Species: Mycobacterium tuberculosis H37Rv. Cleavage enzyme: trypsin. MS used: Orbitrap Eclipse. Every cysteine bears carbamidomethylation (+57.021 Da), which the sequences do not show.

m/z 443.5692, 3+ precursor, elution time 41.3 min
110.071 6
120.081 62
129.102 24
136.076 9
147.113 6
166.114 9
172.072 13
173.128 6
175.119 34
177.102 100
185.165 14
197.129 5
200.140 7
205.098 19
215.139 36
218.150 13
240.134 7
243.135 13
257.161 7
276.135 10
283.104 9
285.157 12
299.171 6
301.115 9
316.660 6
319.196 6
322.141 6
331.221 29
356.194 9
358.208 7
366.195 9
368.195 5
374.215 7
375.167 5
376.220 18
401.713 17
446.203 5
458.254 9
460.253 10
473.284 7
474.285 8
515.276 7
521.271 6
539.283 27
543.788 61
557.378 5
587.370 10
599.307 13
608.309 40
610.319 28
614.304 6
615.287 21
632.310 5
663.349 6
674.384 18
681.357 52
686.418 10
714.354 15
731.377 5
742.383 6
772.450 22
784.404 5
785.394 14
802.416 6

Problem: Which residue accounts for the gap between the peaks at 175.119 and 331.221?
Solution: Measured gap 156.102 versus residue mass 156.101: a match to arginine (R).

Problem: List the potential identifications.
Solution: LEGNIAVGEDRR 99%

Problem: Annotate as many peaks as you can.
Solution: 175.119 is y1, 331.221 is y2, 166.114 is y2(2+), 632.310 is y5, 316.660 is y5(2+), 731.377 is y6, 366.195 is y6(2+), 802.416 is y7, 401.713 is y7(2+), 458.254 is y8(2+), 515.276 is y9(2+), 543.788 is y10(2+), 608.309 is y11(2+), 243.135 is b2, 614.304 is y5-H2O, 615.287 is y5-NH3, 714.354 is y6-NH3, 784.404 is y7-H2O, 785.394 is y7-NH3, 599.307 is y11-H2O(2+), 215.139 is a2, 283.104 is int EGN-H2O, 285.157 is int GNI, 299.171 is int NIA, 301.115 is int EGN, 356.194 is int GNIA
Likely co-fragmented peptide: GFAAYGTAK/2 at m/z 443.23, with 147.113 is y1, 205.098 is b2, 218.150 is y2, 276.135 is b3, 319.196 is y3, 376.220 is y4, 539.283 is y5, 610.319 is y6, 681.357 is y7